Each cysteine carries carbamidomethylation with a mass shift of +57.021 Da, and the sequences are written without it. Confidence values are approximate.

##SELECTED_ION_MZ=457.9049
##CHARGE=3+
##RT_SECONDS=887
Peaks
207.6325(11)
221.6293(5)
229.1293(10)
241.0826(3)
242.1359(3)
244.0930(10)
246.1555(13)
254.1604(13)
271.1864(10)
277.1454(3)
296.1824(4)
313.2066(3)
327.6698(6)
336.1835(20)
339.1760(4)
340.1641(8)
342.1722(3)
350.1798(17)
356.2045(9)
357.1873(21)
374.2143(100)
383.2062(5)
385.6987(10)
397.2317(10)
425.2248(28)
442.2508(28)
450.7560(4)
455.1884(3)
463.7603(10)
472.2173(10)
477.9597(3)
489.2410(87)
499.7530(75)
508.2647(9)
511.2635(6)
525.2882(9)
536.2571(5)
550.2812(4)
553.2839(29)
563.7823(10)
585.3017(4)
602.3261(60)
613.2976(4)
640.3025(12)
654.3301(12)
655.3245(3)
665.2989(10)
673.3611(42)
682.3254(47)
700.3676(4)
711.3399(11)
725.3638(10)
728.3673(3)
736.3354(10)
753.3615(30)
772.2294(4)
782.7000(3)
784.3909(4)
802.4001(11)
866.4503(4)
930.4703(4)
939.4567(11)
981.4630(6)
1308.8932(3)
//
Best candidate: RREQEALDQAR
Estimated confidence: 0.90
Modifications: none; Calculated mass: 1370.7015 Da; Error: -6.3 ppm; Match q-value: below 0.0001; Organism: Leishmania mexicana; Neutral mass: 1370.693 Da; Stretches of unproven order: A10-R11
Peak annotations: [(221.6293, "b3²⁺"), (229.1293, "y2-NH3"), (244.0930, "int DQ"), (246.1555, "y2"), (277.1454, "b4-NH3²⁺"), (296.1824, "b2-NH3"), (313.2066, "b2"), (350.1798, "b5²⁺"), (356.2045, "y3-H2O"), (357.1873, "y3-NH3"), (374.2143, "y3"), (385.6987, "b6²⁺"), (425.2248, "b3-NH3"), (442.2508, "b3"), (472.2173, "y4-NH3"), (489.2410, "y4"), (499.7530, "b8²⁺"), (553.2839, "b4-NH3"), (563.7823, "b9²⁺"), (585.3017, "y5-NH3"), (602.3261, "y5"), (673.3611, "y6"), (682.3254, "b5-NH3"), (753.3615, "b6-NH3"), (784.3909, "y7-H2O"), (802.4001, "y7"), (866.4503, "b7-NH3"), (930.4703, "y8")]

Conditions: Species of origin: Leishmania mexicana MHOM/GT/2001/U1103. The study asks how loss of the axonemal protein CFAP44 changes the protein composition of the Leishmania mexicana flagellar axoneme. Flagellar skeletons were purified from CFAP44 knockout promastigotes and the parental Cas9 T7 line and compared by label-free quantitative proteomics. Experimental condition: strain: MHOM/GT/2001/U1103 Cas9 T7; material: flagellar skeletons (axonemes) of promastigotes; genotype: parental (Cas9 T7); extract: detergent- and salt-insoluble flagellar skeleton fraction. Digest: trypsin. These are HCD spectra acquired on Q Exactive.